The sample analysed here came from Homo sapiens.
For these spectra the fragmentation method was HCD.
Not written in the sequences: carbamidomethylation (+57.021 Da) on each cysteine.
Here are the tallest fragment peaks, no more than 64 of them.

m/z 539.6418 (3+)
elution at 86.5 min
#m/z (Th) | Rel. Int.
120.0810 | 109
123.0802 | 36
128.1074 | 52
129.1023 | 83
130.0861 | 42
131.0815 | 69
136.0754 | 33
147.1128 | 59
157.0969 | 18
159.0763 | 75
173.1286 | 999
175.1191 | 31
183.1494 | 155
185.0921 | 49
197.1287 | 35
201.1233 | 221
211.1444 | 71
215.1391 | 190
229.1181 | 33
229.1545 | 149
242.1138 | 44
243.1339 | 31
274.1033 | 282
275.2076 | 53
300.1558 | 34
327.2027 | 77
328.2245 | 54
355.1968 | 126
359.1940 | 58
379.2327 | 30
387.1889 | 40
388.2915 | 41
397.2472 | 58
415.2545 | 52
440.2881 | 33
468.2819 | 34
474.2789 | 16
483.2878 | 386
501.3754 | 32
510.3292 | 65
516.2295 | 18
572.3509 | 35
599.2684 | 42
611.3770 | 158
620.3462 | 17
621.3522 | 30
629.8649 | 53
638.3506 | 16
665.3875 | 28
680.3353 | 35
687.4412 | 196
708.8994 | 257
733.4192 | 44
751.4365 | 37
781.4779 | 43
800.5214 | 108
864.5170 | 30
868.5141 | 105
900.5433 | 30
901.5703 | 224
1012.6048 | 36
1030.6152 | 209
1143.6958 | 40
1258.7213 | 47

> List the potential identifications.
SISADIETIGEILKK (prob. 99%)

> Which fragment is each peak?
y1-H2O = 129.1023; y1-NH3 = 130.0861; internal SA-CO = 131.0815; y1 = 147.1128; internal SA = 159.0763; a2 = 173.1286; internal TI-H2O = 197.1287; b2 = 201.1233; internal TI = 215.1391; internal DI = 229.1181; internal IE = 243.1339; internal SAD = 274.1033; y2 = 275.2076; internal ADI = 300.1558; b4 = 359.1940; internal ISAD = 387.1889; y3 = 388.2915; y4 = 501.3754; y10(2+) = 572.3509; y11-NH3(2+) = 621.3522; y11(2+) = 629.8649; y12(2+) = 665.3875; y6 = 687.4412; y13(2+) = 708.8994; y7 = 800.5214; y8 = 901.5703; y9-H2O = 1012.6048; y9 = 1030.6152; y10 = 1143.6958; y11 = 1258.7213